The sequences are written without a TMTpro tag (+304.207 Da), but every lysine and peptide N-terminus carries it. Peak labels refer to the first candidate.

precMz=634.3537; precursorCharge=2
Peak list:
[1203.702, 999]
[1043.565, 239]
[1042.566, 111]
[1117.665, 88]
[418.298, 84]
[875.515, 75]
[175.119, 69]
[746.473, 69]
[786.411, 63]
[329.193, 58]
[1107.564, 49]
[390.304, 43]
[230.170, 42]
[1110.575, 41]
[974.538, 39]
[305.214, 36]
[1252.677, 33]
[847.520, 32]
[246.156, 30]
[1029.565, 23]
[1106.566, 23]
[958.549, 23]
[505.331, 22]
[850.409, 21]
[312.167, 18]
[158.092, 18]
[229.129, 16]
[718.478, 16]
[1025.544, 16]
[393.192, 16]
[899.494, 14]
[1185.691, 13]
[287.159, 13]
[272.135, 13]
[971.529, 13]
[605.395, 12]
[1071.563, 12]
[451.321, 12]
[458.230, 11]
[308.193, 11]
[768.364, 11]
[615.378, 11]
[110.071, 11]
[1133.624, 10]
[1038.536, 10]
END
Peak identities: 175.119 is y1+, 246.156 is y2+, 393.192 is y3+, 850.409 is y7+, 418.298 is b1+, 505.331 is b2+, 746.473 is b4+, 875.515 is b5+, 158.092 is y1-NH3+, 229.129 is y2-NH3+, 329.193 is y3-CH4SO+, 786.411 is y7-CH4SO+, 615.378 is b3-H2O+, 958.549 is b6-CH4SO+, 390.304 is a1+, 605.395 is a3+, 718.478 is a4+, 847.520 is a5+, 305.214 is intact tag
What it could be:
#1 ISQLEM(ox)AR, probability 0.99
Mods: oxidation on M6 | Elemental formula: C47[13C]7H95N13[15N]2O17S | Calculated monoisotopic mass: 1266.6927 Da | Intensity explained: 28% | Cleavages seen: 6 of 7 | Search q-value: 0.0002 | Organism: Mus musculus | Observed mass: 1266.693 Da | Order not shown by the fragments: Q3-L4

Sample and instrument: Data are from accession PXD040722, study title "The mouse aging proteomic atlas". Species: Mus musculus. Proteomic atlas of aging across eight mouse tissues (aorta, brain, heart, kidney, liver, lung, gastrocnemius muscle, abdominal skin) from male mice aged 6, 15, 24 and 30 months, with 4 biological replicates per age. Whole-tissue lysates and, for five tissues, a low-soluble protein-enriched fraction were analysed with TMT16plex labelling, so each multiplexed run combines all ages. The sample: strain: C57BL/6J; genotype: wild type; mixed in run: ages 6, 15, 24 and 30 months. Cleaved with trypsin. Acquisition was done on Orbitrap Fusion Lumos.